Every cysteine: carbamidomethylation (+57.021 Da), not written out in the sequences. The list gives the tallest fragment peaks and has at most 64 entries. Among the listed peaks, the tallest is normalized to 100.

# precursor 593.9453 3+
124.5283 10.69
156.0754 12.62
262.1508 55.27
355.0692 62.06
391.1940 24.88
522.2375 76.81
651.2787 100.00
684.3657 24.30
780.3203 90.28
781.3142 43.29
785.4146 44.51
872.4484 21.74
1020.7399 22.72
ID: LLRDEGTSQEEMESR
Chance of being right: 99%
Other possibilities: n/a
Modifications: none
Formula: C70H118N22O30S
Calculated monoisotopic mass: 1778.8105 Da
Precursor error: +2.0 ppm
Cleavages seen: 8 of 14
Protein's organism: Homo sapiens
Measured neutral mass: 1778.814 Da
Specificity: one end was not made by the enzyme
Order taken from the database: L1-G6, S14-R15
Ion assignments:
ion	m/z
y2	262.15
y3	391.19
y4	522.24
y5	651.28
y6	780.32
b6	684.37
b7	785.41
b8	872.45

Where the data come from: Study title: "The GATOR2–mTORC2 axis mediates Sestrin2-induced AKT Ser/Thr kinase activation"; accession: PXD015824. Source organism: Homo sapiens. Experimental condition: strain: HepG2; material: cell lysate; extract: anti-Flag pull-down; time: 24 h after adenovirus. The digesting enzyme was trypsin. Acquired on Orbitrap Fusion with HCD.